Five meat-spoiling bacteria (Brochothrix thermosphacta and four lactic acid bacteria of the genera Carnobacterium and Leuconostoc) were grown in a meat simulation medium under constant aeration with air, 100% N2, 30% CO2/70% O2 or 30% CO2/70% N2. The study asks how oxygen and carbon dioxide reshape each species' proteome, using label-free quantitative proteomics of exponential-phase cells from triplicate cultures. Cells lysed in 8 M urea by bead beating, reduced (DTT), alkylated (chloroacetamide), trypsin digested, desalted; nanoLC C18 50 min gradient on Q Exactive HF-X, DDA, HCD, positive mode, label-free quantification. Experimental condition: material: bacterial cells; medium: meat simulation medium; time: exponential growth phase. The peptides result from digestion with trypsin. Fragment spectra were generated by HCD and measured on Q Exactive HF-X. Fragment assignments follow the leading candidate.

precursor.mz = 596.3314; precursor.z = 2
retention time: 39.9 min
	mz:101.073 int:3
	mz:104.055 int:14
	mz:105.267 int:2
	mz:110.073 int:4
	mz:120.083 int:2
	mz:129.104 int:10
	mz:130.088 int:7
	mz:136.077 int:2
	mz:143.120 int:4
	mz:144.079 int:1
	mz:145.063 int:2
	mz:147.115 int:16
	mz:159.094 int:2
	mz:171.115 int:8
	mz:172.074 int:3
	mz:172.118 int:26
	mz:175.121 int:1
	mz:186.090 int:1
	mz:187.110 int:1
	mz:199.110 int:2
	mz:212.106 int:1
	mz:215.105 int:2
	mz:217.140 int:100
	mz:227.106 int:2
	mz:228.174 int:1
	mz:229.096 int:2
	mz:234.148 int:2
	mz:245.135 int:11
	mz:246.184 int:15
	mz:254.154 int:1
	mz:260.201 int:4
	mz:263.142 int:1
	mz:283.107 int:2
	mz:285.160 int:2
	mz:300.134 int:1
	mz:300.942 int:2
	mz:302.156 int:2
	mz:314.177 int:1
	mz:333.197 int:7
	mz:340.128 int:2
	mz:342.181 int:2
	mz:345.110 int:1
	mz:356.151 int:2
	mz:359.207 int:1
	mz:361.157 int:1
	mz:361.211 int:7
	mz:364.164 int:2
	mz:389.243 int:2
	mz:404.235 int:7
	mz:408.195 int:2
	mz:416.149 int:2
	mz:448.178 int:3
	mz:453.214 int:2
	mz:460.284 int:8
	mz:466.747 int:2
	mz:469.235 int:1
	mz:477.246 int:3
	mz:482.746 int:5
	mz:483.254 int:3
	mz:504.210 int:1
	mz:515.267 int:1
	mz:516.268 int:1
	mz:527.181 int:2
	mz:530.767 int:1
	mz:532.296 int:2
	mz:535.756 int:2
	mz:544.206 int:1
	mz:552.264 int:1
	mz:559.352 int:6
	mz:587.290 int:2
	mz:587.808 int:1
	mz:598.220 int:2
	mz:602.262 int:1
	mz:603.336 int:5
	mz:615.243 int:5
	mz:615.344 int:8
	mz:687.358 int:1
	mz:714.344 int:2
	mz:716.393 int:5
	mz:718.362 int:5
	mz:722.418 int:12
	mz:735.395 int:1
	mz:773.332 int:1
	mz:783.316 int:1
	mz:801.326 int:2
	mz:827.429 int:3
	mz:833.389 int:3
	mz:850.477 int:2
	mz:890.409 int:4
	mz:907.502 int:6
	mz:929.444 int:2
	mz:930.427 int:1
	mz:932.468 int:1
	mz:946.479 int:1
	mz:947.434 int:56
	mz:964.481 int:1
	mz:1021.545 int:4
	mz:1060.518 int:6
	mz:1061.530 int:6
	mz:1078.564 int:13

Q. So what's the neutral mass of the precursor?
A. (m/z − 1.00728) × 2 = 1190.648 Da.

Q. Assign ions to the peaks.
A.
* 147.115 = y1 +K
* 246.184 = y2 +V
* 361.211 = y3 +D
* 460.284 = y4 +V
* 559.352 = y5 +V
* 722.418 = y6 +Y
* 850.477 = y7 +Q
* 907.502 = y8 +G
* 1021.545 = y9 +N
* 1078.564 = y10 +G
* 171.115 = b2 +IG
* 285.160 = b3 +N
* 342.181 = b4 +G
* 946.479 = b9
* 129.104 = y1-H2O
* 130.088 = y1-NH3
* 228.174 = y2-H2O
* 1061.530 = y10-NH3
* 453.214 = b5-NH3
* 929.444 = b9-NH3
* 143.120 = a2
* 229.096 = int GNG
* 300.134 = int NGQ
* 314.177 = int VVD
* 101.073 = Imm-Q
* 136.077 = Imm-Y

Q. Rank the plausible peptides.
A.
#1 IGNGQYVVDVK 0.99

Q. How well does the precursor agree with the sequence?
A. Theoretical m/z 596.3220; mass error +15.7 ppm.

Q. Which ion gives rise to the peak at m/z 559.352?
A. You are looking at y5 at m/z 559.352, which corresponds to the last 5 residues (VVDVK), charge 1+.

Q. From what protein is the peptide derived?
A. DNA topoisomerase 4 subunit A (parC, A0AB35FX52, Leuconostoc gelidum), residues 785 to 795 (shared; other genes: 1).

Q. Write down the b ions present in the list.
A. b2, b3, b4 and b9.